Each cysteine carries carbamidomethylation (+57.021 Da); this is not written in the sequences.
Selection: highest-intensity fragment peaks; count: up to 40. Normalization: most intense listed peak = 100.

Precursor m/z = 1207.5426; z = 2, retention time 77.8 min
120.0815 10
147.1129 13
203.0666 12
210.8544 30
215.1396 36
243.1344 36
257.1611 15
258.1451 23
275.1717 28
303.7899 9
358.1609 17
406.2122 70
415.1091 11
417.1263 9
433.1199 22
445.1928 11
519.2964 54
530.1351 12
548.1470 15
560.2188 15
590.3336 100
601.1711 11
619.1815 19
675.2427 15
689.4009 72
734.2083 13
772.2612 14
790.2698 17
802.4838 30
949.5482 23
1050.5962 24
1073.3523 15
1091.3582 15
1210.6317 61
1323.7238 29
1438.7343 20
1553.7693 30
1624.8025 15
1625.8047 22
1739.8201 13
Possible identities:
* LEDSDDDADDLCTFIVALMQK - 99%
Monoisotopic mass: 2413.0665 Da; Precursor mass error: +1.7 ppm; Explained intensity: 88%; Cleavages seen: 19 of 20; Source protein: Calpain-B-like isoform X1 (LOC116292719, A0A6P8HTG6); Protein positions: 365-385; Neutral mass: 2413.071 Da; Order taken from the database: L1-E2
Annotation:
120.0815  imm F
147.1129  y_1
203.0666  internal DS
215.1396  a_2
243.1344  b_2
257.1611  y_2-H2O
258.1451  y_2-NH3
275.1717  y_2
358.1609  b_3
406.2122  y_3
417.1263  internal DDDA
433.1199  internal DSDD
445.1928  b_4
519.2964  y_4
560.2188  b_5
590.3336  y_5
675.2427  b_6
689.4009  y_6
772.2612  b_7-H2O
790.2698  b_7
802.4838  y_7
949.5482  y_8
1050.5962  y_9
1073.3523  b_10-H2O
1091.3582  b_10
1210.6317  y_10
1323.7238  y_11
1438.7343  y_12
1553.7693  y_13
1624.8025  y_14
1625.8047  y_14 isotope
1739.8201  y_15

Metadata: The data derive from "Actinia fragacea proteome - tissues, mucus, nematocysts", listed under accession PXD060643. Species sampled: Actinia fragacea. The sample: extract: SDT buffer protein extract, trypsin digest. Proteins were cut into peptides with trypsin. Instrument and fragmentation method: Q Exactive HF, HCD.